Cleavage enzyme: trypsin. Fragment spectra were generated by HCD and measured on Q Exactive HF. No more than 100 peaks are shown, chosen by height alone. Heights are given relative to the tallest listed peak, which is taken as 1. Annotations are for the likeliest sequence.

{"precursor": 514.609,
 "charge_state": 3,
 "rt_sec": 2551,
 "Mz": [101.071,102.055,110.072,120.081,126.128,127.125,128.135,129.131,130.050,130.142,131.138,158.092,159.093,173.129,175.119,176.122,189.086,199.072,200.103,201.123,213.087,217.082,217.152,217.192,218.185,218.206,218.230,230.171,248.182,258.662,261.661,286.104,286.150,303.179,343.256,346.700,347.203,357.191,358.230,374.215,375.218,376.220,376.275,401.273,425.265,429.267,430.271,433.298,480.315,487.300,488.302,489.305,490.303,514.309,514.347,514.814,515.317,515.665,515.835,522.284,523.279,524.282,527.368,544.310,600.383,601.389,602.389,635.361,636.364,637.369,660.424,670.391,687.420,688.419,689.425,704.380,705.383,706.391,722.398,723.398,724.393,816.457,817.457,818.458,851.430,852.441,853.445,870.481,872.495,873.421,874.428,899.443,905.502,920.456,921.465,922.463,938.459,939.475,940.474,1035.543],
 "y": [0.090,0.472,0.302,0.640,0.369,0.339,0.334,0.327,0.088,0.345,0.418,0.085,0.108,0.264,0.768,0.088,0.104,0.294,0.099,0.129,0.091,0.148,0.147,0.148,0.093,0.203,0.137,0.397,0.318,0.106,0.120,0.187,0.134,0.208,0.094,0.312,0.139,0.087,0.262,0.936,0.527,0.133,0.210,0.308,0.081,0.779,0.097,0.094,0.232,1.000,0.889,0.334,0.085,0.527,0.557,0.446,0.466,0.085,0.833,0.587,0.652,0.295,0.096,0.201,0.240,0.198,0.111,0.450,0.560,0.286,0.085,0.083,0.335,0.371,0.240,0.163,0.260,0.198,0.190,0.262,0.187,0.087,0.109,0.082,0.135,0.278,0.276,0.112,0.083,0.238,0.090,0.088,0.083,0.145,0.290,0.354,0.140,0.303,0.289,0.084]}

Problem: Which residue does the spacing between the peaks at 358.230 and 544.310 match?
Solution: A gap of 186.080 fits tryptophan (W), residue mass 186.079.

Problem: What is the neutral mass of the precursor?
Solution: Subtract 1.00728 from the m/z and multiply the result by 3: 1540.805 Da.

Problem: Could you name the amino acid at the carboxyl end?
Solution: R, arginine.

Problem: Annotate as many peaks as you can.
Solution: 101.07 [imm(Q)], 110.07 [imm(H)], 120.08 [imm(F)], 126.13 [reporter], 127.13 [reporter], 128.14 [reporter], 129.13 [reporter], 130.14 [reporter], 131.14 [reporter], 158.09 [y(1)-NH3], 159.09 [imm(W)], 175.12 [y(1)], 176.12 [y(1) isotope], 230.17 [whole tag], 261.66 [y(4)^2], 358.23 [b(1)], 425.27 [y(3)], 544.31 [b(2)], 873.42 [b(5)], 874.43 [b(5) isotope], 899.44 [y(7)]

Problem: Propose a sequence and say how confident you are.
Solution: (tmt)-QWVDDFPLHR
Reliability: 99%

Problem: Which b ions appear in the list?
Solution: b1, b2 and b5.

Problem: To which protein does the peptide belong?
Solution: Krev interaction trapped protein 1 (Krit1, A6K277), residues 285 to 294.

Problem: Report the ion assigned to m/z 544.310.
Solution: The peak at m/z 544.310 is the ion b(2), which here means the first 2 residues (QW), charge 1+.

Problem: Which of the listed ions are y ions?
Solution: y1, y3, y4 and y7.